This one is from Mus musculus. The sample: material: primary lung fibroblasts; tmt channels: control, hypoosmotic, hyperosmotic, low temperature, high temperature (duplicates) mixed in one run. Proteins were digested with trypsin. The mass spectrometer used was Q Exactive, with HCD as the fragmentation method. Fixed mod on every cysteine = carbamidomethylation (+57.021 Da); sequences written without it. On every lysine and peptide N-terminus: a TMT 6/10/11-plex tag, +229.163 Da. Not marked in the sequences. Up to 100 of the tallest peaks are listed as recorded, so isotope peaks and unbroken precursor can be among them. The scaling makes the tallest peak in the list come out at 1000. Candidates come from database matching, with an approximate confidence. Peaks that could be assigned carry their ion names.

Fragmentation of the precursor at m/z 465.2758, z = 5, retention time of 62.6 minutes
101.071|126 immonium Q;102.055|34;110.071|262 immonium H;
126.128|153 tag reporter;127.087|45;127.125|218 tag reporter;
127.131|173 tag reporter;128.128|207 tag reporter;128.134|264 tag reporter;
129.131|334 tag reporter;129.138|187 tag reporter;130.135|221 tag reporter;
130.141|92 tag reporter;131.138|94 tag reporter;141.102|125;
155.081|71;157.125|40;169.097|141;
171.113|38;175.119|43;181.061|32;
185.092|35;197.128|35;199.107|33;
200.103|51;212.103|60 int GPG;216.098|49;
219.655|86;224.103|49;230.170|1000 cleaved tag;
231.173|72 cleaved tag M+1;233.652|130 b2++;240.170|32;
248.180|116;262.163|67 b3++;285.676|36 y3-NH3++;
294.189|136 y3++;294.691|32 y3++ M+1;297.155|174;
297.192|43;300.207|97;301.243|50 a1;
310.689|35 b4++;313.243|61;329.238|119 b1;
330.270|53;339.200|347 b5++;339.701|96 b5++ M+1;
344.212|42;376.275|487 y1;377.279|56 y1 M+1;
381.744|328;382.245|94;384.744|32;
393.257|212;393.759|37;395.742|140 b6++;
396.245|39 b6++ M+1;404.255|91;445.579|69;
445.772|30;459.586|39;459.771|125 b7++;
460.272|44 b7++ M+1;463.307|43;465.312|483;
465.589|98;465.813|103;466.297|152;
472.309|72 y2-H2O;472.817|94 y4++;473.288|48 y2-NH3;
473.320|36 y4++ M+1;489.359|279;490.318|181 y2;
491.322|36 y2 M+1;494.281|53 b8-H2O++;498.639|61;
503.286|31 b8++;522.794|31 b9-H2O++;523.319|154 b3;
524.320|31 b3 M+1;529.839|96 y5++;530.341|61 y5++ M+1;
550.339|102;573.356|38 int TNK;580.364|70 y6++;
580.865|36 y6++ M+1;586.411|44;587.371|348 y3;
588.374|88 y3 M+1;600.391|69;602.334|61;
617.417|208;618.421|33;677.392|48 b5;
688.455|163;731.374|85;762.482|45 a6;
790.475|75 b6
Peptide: VHGPGIQSGTTNKPNK
Assignment confidence: firm
Alternatives: none close
Modifications: only the fixed ones | Calculated monoisotopic mass: 2321.3424 Da | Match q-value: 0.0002 | From protein: Filamin-A (Flna, Q8BTM8) | Position in protein: 1360-1375 | Organism: Mus musculus | Observed mass: 2321.343 Da | Stretches of unproven order: G9-T10